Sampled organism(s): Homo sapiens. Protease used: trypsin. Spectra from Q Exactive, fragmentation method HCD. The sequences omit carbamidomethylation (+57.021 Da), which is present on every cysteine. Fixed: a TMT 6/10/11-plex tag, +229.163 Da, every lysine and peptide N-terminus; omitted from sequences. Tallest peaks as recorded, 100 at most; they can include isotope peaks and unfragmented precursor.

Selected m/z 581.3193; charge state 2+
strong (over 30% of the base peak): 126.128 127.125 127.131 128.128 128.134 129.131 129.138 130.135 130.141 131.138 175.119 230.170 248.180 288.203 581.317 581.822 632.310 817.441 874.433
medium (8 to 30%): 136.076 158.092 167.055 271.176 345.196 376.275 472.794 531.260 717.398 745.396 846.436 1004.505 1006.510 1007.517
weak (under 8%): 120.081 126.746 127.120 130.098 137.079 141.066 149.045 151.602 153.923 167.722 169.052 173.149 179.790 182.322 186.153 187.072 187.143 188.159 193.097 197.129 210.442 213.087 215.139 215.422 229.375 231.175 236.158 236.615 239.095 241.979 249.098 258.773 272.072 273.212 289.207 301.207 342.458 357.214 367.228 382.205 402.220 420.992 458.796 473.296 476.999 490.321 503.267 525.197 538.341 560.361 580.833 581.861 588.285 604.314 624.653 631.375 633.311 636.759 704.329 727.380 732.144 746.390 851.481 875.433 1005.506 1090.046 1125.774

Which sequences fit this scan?
DGETIELR
How sure: almost certain, 99%

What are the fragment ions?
{"126.128": "tag reporter", "127.120": "tag reporter", "127.125": "tag reporter", "127.131": "tag reporter", "128.128": "tag reporter", "128.134": "tag reporter", "129.131": "tag reporter", "129.138": "tag reporter", "130.135": "tag reporter", "130.141": "tag reporter", "131.138": "tag reporter", "158.092": "y1-17", "175.119": "y1", "187.072": "internal-GE", "187.143": "internal-TI-28", "197.129": "internal-TI-18", "215.139": "internal-TI", "230.170": "whole tag", "231.175": "whole tag iso1", "271.176": "y2-17", "288.203": "y2", "289.207": "y2 iso1", "345.196": "b1", "402.220": "b2", "503.267": "a3", "531.260": "b3", "581.317": "precursor(2+)", "581.822": "precursor(2+) iso1", "604.314": "a4", "631.375": "y5", "632.310": "b4", "633.311": "b4 iso1", "717.398": "a5", "727.380": "b5-18", "745.396": "b5", "817.441": "y7", "846.436": "a6", "874.433": "b6", "875.433": "b6 iso1"}

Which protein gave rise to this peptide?
Transcobalamin-2 (TCN2, P20062), residues 416 to 423.

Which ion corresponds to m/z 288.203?
The ion y2 accounts for m/z 288.203: the last 2 residues (LR), charge 1+.